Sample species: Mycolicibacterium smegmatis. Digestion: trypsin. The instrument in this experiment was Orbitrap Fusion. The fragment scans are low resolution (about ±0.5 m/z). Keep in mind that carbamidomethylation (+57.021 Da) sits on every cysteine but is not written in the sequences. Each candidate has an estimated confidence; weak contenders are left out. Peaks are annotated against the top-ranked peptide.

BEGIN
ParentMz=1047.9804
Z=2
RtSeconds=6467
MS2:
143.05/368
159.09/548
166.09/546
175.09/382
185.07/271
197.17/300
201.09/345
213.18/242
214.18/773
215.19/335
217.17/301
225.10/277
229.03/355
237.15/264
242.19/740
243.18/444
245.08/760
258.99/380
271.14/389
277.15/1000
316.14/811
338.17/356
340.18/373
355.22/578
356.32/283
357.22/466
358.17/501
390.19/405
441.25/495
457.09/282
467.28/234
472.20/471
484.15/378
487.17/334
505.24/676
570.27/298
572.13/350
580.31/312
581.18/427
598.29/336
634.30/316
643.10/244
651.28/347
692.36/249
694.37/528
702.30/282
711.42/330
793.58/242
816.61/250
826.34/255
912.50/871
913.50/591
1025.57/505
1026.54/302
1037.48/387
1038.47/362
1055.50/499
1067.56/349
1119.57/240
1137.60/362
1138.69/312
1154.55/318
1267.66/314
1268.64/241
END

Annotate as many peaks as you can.
166.09 y1 +F, 237.15 y2 +A, 242.19 b2 +QI, 355.22 b3 +I, 484.15 b4 +E, 598.29 b5 +N, 711.42 b6 +L, 826.34 b7 +D, 1055.50 b9 +ND, 1154.55 b10 +V, 225.10 b2-NH3, 338.17 b3-NH3, 467.28 b4-NH3, 580.31 b5-H2O, 694.37 b6-NH3, 214.18 a2, 570.27 a5

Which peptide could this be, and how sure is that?
QIIENLDNDVM(ox)ELDEAAF
ID confidence: 0.99

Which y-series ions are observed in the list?
y1 and y2.

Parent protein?
Broad-specificity linear acyl-CoA dehydrogenase FadE5 (fadE5, Q3L887), residues 594 to 611.